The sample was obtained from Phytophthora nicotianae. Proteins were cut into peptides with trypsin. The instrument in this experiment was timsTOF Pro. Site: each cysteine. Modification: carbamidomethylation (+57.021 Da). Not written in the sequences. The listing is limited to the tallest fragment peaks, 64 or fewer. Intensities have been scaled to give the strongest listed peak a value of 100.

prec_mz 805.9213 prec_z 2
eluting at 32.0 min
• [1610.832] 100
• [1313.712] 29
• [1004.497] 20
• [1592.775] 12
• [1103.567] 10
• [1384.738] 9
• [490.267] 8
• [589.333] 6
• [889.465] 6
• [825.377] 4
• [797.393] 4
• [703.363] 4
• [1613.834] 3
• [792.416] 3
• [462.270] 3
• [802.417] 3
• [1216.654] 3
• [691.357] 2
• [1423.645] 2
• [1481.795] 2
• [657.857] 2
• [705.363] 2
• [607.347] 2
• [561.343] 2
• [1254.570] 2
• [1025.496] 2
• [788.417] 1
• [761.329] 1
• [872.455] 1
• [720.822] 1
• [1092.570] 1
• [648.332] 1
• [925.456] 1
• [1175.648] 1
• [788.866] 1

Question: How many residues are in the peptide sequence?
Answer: It has 15 residues.

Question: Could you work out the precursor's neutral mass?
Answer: From (m/z − 1.00728) × 2 we get 1609.828 Da.

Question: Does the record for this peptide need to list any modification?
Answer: None to report.

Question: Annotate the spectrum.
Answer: 490.27 is b5-H2O, 589.33 is b6-H2O, 607.35 is b6, 703.36 is y6, 872.46 is y8-NH3, 889.47 is y8, 1004.50 is y9, 1103.57 is y10, 1216.65 is y11, 1313.71 is y12, 1384.74 is y13, 1481.80 is y14, 1610.83 is p

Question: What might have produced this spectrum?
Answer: EPAPLVDSVDQALEK
How sure: firm, 99%
Other possibilities: -

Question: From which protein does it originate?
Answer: Alpha-glucosidase YihQ (AM587_10015510, A0A0W8BGW2), residues 102 to 116 (not unique: other genes encoding it, 1).

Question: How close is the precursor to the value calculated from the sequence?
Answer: Theoretical m/z = 805.9172, thus error = +5.0 ppm.

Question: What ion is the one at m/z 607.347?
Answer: m/z 607.347 = b6; the first 6 residues (EPAPLV), charge 1+.

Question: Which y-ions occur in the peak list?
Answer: y6, y8, y9, y10, y11, y12, y13 and y14.